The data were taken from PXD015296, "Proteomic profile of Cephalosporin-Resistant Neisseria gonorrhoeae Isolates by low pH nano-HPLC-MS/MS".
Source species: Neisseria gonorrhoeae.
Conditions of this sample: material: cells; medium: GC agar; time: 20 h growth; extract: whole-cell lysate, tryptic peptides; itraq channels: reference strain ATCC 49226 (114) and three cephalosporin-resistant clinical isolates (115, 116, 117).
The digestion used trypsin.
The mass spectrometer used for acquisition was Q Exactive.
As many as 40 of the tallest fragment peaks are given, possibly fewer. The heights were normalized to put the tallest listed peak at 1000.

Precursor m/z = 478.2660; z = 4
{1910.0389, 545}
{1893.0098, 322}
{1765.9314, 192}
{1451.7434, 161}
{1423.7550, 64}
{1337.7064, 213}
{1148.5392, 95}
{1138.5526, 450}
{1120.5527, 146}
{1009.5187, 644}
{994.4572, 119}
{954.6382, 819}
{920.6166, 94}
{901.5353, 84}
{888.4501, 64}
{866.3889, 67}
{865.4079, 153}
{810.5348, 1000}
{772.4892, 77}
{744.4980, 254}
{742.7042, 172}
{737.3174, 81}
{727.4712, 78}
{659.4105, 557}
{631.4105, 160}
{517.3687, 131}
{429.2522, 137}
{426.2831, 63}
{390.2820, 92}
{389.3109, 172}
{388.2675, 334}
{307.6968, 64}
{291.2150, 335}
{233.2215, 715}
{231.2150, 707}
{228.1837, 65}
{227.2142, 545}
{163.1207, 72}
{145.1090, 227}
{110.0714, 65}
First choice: no peptide assigned
Measured neutral mass: 1909.035 Da